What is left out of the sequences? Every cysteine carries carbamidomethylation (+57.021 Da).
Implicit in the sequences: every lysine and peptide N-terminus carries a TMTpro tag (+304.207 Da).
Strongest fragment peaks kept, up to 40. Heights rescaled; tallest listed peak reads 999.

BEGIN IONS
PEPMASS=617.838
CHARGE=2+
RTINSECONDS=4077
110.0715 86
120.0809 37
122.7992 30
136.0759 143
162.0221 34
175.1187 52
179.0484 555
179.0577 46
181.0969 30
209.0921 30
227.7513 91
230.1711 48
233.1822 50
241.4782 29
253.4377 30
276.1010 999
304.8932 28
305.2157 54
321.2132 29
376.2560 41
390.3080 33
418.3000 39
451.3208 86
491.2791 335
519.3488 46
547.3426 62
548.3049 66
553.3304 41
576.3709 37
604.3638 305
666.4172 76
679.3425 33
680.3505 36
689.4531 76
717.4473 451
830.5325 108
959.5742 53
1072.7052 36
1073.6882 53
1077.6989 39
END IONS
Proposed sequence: ADLLLEPC (confidence 0.99)
Modified residues: only the fixed ones | Backbone bonds with an ion: 7 of 7 | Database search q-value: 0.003 | From protein: Myosin-14 (MYH14, Q7Z406) | Residues: 317-324 | Protein's organism: Homo sapiens | Neutral mass: 1233.661 Da | Termini: one end was not made by the enzyme
Labelled peaks:
y2: 276.1010
y1: 179.0484
b4: 717.4473
b2: 491.2791
b3: 604.3638
b5: 830.5325
a4: 689.4531
tag ion: 305.2157
b6: 959.5742
b1: 376.2560
a3: 576.3709

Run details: Biological source: Homo sapiens. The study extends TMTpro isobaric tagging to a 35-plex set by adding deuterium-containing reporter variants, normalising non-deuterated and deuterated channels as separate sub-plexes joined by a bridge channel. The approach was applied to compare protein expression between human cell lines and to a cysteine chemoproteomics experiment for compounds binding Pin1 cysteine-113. Recorded for this sample: material: cells. Proteins were digested with trypsin. The spectra were recorded with HCD fragmentation.